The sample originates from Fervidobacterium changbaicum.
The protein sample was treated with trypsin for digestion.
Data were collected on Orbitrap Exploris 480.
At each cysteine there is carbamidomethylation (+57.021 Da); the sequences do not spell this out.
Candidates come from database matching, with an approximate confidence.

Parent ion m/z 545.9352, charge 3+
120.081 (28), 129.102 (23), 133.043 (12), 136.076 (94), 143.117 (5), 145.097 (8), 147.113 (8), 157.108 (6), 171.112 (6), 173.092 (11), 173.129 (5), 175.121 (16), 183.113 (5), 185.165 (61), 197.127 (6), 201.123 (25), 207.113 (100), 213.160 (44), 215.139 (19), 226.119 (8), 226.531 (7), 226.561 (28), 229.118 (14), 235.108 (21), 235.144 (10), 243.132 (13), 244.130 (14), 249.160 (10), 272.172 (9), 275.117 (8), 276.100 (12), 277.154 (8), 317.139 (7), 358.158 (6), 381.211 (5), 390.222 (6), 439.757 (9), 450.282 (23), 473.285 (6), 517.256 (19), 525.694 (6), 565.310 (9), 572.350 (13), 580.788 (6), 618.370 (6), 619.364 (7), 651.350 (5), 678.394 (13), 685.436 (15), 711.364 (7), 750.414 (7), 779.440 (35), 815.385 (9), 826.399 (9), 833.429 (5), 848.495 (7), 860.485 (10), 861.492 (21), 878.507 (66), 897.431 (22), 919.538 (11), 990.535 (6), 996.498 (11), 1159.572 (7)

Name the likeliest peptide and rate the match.
AYELYVADSKDFSK (99%)

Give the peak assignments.
y1 = 147.11, y3 = 381.21, y6 = 711.36, y7 = 826.40, y8 = 897.43, y9 = 996.50, y10 = 1159.57, b2 = 235.11, y1-H2O = 129.10, a2 = 207.11, immonium F = 120.08, immonium Y = 136.08